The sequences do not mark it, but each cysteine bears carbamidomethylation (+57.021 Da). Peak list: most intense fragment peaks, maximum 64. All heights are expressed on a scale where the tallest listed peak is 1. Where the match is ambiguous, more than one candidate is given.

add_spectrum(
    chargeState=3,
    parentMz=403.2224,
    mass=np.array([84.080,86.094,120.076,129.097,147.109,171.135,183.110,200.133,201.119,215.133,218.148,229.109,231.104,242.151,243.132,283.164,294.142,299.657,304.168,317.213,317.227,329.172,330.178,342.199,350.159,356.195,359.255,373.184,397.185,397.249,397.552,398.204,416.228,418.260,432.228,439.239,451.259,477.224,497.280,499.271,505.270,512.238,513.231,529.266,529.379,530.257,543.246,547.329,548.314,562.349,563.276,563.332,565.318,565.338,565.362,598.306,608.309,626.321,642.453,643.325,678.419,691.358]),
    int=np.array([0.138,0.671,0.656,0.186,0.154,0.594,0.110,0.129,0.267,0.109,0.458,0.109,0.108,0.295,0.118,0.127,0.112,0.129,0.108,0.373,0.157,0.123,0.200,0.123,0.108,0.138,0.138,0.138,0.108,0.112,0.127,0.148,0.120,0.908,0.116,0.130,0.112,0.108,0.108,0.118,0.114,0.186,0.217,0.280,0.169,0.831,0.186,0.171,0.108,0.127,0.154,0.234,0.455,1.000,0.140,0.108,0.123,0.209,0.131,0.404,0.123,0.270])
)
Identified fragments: y2 (218.148), y3 (317.213), y4 (418.260), y5 (565.338), y6 (678.419), b2 (242.151), b5 (530.257), y5-H2O (547.329), y5-NH3 (548.314), b4-H2O (398.204), b5-H2O (512.238), b5-NH3 (513.231), b6-NH3 (626.321), parent-NH3+++ (397.552), immonium K-NH3 (84.080), immonium L/I (86.094)
First choice: LQSSNIFTVAK (confidence 98%)
Chemical formula: C54H90N14O17
Protein: AP-1 complex subunit beta-1 (AP1B1, Q10567)
Position in protein: 877-887

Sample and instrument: This sample is of Homo sapiens origin. The sample: strain: 201B7 induced pluripotent stem cell line (passage 32); material: cell lysate tryptic digest. The digest was prepared with trypsin. MS instrument: TripleTOF 5600.